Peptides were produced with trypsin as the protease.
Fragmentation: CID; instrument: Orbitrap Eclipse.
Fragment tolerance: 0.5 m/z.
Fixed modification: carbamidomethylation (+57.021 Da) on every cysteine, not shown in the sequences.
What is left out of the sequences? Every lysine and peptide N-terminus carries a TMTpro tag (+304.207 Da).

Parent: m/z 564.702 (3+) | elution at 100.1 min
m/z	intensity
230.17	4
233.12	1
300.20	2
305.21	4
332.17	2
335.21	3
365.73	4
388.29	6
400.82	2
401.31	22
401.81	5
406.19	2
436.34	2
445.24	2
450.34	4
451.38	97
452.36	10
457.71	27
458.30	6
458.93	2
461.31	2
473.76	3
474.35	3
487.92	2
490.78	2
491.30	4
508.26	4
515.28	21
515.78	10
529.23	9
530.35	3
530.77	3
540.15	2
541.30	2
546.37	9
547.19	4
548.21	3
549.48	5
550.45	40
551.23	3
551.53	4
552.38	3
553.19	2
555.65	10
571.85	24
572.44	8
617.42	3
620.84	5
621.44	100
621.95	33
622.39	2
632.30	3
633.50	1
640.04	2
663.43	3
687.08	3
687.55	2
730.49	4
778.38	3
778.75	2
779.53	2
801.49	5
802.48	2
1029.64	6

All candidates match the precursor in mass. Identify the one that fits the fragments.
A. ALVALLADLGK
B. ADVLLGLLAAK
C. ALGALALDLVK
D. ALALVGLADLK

The answer is C. Ion types: b and y; matched: 4 for A, 3 for B, 10 for C and 1 for D.

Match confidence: very strong, 99%
Fragment assignments:
365.73,b5++
401.31,b6++
451.38,y1
452.36,y1 M+1
457.71,b7++
515.28,b8++
546.37,b3
547.19,b3 M+1
550.45,y2
571.85,b9++
617.42,b4
621.44,b10++
663.43,y3
730.49,b5
801.49,b6
802.48,b6 M+1
1029.64,b8